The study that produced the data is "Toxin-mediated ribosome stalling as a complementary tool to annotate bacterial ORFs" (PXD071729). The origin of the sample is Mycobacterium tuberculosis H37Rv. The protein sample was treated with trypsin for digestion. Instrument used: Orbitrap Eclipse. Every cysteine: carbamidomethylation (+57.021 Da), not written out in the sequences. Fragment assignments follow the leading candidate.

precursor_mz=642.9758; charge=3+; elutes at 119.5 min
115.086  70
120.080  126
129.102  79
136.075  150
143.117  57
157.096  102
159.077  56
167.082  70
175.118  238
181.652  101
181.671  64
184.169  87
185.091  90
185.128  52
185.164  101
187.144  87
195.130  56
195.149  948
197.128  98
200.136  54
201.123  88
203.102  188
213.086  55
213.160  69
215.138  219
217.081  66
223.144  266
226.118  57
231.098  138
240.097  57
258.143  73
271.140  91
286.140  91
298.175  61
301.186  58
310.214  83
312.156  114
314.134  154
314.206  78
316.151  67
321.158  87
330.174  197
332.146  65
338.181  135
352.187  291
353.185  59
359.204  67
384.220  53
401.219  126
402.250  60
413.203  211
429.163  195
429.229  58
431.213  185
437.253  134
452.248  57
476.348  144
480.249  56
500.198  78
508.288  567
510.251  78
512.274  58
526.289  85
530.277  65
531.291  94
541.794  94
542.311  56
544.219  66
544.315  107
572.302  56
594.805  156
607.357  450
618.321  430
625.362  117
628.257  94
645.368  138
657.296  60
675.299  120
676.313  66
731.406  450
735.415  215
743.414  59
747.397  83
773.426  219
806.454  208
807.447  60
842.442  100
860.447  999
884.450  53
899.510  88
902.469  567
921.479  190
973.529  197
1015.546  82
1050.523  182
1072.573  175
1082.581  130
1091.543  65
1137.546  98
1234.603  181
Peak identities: y1 +R at 175.118, y2 +Y at 338.181, y3 +V at 437.253, y4 +A at 508.288, y5 +V at 607.357, y6 +Q at 735.415, y7 +A at 806.454, y8 +D at 921.479, y9 +E at 1050.523, y10 +S at 1137.546, y11 +P at 1234.603, b2 +TE at 231.098, b3 +T at 332.146, y2-NH3 at 321.158, b2-H2O at 213.086, b3-H2O at 314.134, b6-H2O at 675.299, a2 at 203.102, internal PSED at 429.163, internal PSEDA at 500.198, internal PSEDAQ at 628.257, Imm-Y at 136.075
Suggested sequence: TETLTM[Oxidation]PSEDAQVAVYR 0.99
Modifications: oxidation on M6
Error: +0.8 ppm
Intensity explained: 27%
Bond coverage: 13 of 16
Organism: Mycobacterium tuberculosis
Residues whose order the peaks leave open: T1-E2, L4-M6